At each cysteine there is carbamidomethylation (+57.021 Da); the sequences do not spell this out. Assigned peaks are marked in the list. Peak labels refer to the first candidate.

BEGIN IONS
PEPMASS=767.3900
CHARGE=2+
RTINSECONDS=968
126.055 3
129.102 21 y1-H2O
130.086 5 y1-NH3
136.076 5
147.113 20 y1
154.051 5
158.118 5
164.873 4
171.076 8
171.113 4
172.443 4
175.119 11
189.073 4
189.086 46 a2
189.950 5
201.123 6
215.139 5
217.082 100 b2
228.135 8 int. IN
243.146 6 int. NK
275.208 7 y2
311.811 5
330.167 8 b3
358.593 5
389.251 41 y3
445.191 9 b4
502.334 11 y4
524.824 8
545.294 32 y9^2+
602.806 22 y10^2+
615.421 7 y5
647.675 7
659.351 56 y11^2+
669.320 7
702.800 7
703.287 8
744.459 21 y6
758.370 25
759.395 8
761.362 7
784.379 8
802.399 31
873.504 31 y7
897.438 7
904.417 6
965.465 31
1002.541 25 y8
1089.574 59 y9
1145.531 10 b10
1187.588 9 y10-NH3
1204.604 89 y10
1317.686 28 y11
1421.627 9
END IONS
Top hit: SEIDSEEELINKK - 99%
Modifications: none
Elemental formula: C64H108N16O27
Monoisotopic mass: 1532.7570 Da
Explained intensity: 73%
Cleavages seen: 11 of 12
Source protein: DNA replication licensing factor MCM6 (MCM6, Q14566)
Residues: 758-770
Species: Homo sapiens
Stretches of unproven order: S1-E2

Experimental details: Material from Homo sapiens was analysed. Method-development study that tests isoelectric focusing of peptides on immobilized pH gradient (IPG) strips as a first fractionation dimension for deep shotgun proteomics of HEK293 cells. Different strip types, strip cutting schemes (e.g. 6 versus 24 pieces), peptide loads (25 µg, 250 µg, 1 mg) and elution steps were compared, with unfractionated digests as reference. Sample details: run type: fraction series; strain: HEK293; material: cells; fraction: 07. The experiment used HCD for fragmentation.